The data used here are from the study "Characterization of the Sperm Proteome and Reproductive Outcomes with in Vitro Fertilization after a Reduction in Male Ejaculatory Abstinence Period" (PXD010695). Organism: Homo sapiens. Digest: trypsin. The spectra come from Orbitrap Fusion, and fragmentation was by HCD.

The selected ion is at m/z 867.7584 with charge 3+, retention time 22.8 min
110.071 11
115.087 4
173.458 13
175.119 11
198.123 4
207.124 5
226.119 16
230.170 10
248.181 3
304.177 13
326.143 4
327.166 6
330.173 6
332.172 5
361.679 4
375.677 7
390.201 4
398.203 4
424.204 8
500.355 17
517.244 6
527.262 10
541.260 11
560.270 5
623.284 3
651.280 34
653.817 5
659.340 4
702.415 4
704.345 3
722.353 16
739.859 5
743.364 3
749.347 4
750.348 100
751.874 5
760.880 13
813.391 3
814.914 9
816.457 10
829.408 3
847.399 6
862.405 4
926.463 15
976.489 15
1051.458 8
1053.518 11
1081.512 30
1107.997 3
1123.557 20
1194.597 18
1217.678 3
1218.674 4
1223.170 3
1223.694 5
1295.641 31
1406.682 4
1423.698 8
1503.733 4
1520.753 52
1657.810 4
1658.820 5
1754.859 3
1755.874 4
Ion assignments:
imm. H 110.071
y1+ 175.119
int(PQ-CO) 198.123
int(PQ) 226.119
whole tag 230.170
int(PQT) 327.166
int(PPH) 332.172
b1+ 390.201
int(PQTA) 398.203
y4+ 500.355
b7++ 541.260
a3+ 623.284
b3+ 651.280
b9++ 653.817
y6+ 702.415
b10++ 704.345
a4+ 722.353
b11++ 739.859
b4+ 750.348
y13-H2O++ 751.874
y13++ 760.880
b12++ 813.391
y7+ 816.457
y14++ 829.408
b5+ 847.399
y16++ 926.463
y8+ 976.489
b16++ 1051.458
a7+ 1053.518
b7+ 1081.512
b17++ 1107.997
y9+ 1123.557
y10+ 1194.597
y11+ 1295.641
y12-NH3+ 1406.682
y12+ 1423.698
y13-NH3+ 1503.733
y13+ 1520.753
y14+ 1657.810
y14+ isotope 1658.820
y15+ 1754.859
y15+ isotope 1755.874
Best match: (+229.16)-C(+57.02)TC(+57.02)VPPHPQTAFC(+57.02)NSDLVIR (confidence 0.99)
Theoretical neutral mass: 2600.2501 Da
Intensity explained: 81%
Bonds covered: 16 of 19
Protein match: Metalloproteinase inhibitor 1 (TIMP1, P01033)
Location: 24-43
Organism: Homo sapiens
Precursor neutral mass: 2600.253 Da
Cleavage: one end was not made by the enzyme